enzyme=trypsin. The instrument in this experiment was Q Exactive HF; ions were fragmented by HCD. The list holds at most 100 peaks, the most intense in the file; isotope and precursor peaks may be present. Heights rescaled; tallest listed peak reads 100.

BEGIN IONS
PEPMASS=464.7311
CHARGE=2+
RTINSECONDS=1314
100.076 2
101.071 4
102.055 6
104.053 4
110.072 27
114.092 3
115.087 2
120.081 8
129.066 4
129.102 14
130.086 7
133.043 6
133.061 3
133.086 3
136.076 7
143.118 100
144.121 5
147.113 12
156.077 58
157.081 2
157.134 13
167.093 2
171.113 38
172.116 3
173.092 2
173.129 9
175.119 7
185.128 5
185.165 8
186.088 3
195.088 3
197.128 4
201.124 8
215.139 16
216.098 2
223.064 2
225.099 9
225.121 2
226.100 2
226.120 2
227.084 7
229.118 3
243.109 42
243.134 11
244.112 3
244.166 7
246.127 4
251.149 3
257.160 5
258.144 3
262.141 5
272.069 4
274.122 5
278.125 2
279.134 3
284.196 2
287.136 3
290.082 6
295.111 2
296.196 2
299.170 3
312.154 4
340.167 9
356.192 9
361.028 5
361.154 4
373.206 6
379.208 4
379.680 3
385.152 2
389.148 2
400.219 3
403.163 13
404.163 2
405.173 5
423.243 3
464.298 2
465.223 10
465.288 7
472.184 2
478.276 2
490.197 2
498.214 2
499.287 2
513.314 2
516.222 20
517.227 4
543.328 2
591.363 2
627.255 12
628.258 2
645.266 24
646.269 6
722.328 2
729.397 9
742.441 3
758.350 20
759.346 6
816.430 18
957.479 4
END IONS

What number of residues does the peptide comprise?
8 residues in total.

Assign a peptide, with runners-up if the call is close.
AVIEC[+57.0215]LSH (0.99)

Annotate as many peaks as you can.
immonium E = 102.055; immonium H = 110.072; immonium C(cam) = 133.043; a_2 = 143.118; a_2 isotope = 144.121; y_1 = 156.077; y_1 isotope = 157.081; b_2 = 171.113; b_2 isotope = 172.116; int. LS-CO = 173.129; int. LS = 201.124; int. IE-CO = 215.139; y_2-H2O = 225.099; y_2-H2O isotope = 226.100; y_2 = 243.109; int. IE = 243.134; y_2 isotope = 244.112; int. C[+57.0215]L-CO = 246.127; int. EC[+57.0215]-H2O = 272.069; int. C[+57.0215]L = 274.122; b_3 = 284.196; int. EC[+57.0215] = 290.082; y_3 = 356.192; int. C[+57.0215]LS = 361.154; y_6++ = 379.680; int. IEC[+57.0215]-H2O = 385.152; int. IEC[+57.0215] = 403.163; int. IEC[+57.0215] isotope = 404.163; int. EC[+57.0215]LS = 490.197; y_4-H2O = 498.214; y_4 = 516.222; y_4 isotope = 517.227; y_5-H2O = 627.255; y_5-H2O isotope = 628.258; y_5 = 645.266; y_5 isotope = 646.269; y_6 = 758.350

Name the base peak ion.
m/z 143.118 is assigned as a_2, that is, the first 2 residues (AV), charge 1+, minus CO.

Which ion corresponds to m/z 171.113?
The peak at m/z 171.113 is b_2: the first 2 residues (AV), charge 1+.